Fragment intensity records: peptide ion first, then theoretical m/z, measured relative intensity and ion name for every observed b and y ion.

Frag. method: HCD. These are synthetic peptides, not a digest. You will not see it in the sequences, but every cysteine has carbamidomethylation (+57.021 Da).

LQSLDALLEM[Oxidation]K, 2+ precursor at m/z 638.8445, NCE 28
147.113 3 y1
242.150 89 b2
294.148 17 y2
329.182 19 b3
423.191 14 y3
442.266 1 b4
518.273 1 y9 2+
536.275 18 y4
557.293 3 b5
582.302 8 y10 2+
628.330 2 b6
649.359 11 y5
720.396 14 y6
741.414 2 b7
835.423 25 y7
948.507 16 y8
1035.539 100 y9
1163.598 2 y10

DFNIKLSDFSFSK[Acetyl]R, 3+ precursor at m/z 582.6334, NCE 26
175.119 7 y1
216.632 2 y3 2+
263.103 23 b2
290.166 32 y4 2+
333.682 12 y5 2+
345.224 12 y2
377.146 19 b3
407.216 7 y6 2+
432.257 94 y3
467.237 5 b8 2+
490.230 11 b4
540.772 2 b9 2+
579.325 100 y4
584.288 5 b10 2+
628.835 32 y10 2+
666.357 96 y5
685.377 18 y11 2+
731.409 7 b6
742.399 76 y12 2+
813.425 14 y6
818.441 9 b7
928.452 6 y7
933.468 58 b8
1015.484 11 y8
1080.536 13 b9
1128.568 11 y9
1167.568 8 b10
1256.663 2 y10

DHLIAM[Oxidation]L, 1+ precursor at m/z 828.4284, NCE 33
253.093 62 b2
279.137 5 y2
350.174 5 y3
366.177 100 b3
463.258 3 y4
479.261 26 b4
550.298 19 b5
576.343 2 y5
697.334 7 b6

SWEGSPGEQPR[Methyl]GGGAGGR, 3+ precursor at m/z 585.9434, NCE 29
274.119 28 b2
399.720 3 y9 2+
403.161 3 b3
460.183 1 b4
463.749 5 y10 2+
528.271 1 y11 2+
547.215 1 b5
556.781 3 y12 2+
605.308 63 y13 2+
648.824 12 y14 2+
677.335 76 y15 2+
741.856 100 y16 2+